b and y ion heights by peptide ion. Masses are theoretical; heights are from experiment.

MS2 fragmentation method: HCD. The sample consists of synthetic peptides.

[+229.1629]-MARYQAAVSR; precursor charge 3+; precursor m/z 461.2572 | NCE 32
175.119 86 y1
262.151 18 y2
294.678 42 b3^2
361.211 45 b1
376.210 11 b4^2
432.248 80 b2
440.239 14 b5^2
475.758 35 b6^2
503.294 92 y5
511.276 100 b7^2
560.810 73 b8^2
604.326 58 b9^2
631.352 23 y6
751.412 11 b4
794.416 32 y7
1021.545 8 b7

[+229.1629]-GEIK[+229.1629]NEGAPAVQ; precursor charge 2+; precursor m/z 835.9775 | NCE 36
147.076 4 y1
246.145 6 y2
287.192 2 b1
414.235 8 y4
416.234 13 b2
529.318 6 b3
565.335 25 b6^2
593.845 51 b7^2
629.364 100 b8^2
677.890 29 b9^2
713.409 91 b10^2
762.943 23 b11^2
886.576 5 b4
1000.619 7 b5
1129.662 8 b6
1142.637 2 y9
1186.683 16 b7
1257.720 20 b8
1425.810 3 b10

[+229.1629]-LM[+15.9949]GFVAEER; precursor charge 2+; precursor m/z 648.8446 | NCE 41
175.119 95 y1
304.162 100 y2
343.254 39 b1
433.204 5 y3
490.290 5 b2
504.241 10 y4
547.311 12 b3
603.310 6 y5
694.380 14 b4
750.378 6 y6
793.448 7 b5
807.400 32 y7
993.528 2 b7

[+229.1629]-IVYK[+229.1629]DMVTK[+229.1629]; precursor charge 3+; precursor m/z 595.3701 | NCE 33
343.254 30 b1
376.276 14 y1
442.323 13 b2
477.323 23 y2
481.826 9 b4^2
539.339 100 b5^2
576.392 15 y3
590.362 20 y6^2
604.859 20 b6^2
654.393 19 b7^2
671.894 24 y7^2
704.917 4 b8^2
707.432 35 y4
721.428 49 y8^2
822.459 7 y5